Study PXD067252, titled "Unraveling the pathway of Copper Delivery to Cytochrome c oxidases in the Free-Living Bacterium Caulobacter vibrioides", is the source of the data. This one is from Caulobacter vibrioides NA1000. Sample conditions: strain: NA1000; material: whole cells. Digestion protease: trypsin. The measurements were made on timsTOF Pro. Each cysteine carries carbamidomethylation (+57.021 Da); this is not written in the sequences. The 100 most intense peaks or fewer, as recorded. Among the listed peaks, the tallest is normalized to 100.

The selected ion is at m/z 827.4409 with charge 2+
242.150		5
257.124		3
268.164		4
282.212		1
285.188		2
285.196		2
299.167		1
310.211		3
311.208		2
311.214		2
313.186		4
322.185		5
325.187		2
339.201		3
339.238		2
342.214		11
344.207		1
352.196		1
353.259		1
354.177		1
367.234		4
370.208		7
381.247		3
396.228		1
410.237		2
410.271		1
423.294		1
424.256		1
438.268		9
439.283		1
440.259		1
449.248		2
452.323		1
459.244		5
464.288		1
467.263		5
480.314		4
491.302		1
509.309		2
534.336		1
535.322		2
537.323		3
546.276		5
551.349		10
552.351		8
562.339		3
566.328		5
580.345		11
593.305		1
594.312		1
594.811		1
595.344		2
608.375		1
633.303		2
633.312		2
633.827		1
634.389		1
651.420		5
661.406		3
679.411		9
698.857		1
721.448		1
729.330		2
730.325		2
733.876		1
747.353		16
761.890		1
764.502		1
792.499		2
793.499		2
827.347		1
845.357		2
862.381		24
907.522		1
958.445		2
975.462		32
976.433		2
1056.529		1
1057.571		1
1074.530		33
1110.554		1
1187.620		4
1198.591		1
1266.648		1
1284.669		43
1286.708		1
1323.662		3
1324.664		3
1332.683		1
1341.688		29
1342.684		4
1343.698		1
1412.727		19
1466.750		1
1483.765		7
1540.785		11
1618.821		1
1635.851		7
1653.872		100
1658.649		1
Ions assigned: 242.150 b3, 257.124 int(GAAG), 268.164 int(GPI), 310.211 int(PIV), 313.186 b4, 322.185 y2, 339.201 int(AGPI), 342.214 a5, 352.196 b5-H2O, 367.234 int(GPIV), 370.208 b5, 423.294 int(PIVI), 449.248 b6-H2O, 459.244 y3, 467.263 b6, 546.276 y4, 552.351 a7, 562.339 b7-H2O, 580.345 b7, 633.312 y5, 633.827 y11-H2O++, 651.420 a8, 661.406 b8-H2O, 679.411 b8, 733.876 y14-NH3++, 747.353 y6, 761.890 y15-H2O++, 764.502 a9, 792.499 b9, 793.499 b9 isotope, 845.357 y7-NH3, 862.381 y7, 907.522 b10, 958.445 y8-NH3, 975.462 y8, 1056.529 y9-H2O, 1074.530 y9, 1187.620 y10, 1266.648 y11-H2O, 1284.669 y11, 1323.662 y12-H2O, 1324.664 y12-NH3, 1332.683 b14, 1341.688 y12, 1342.684 y12 isotope, 1343.698 y12 2nd isotope, 1412.727 y13, 1466.750 y14-NH3, 1483.765 y14, 1540.785 y15, 1653.872 p
Peptide matches: {"IGAAGPIVIDNSSHFR": "confident"}
Modified residues: none
Calculated monoisotopic mass: 1652.8635 Da
Explained intensity: 83%
Backbone bonds with an ion: 14 of 15
Stretches of unproven order: F15-R16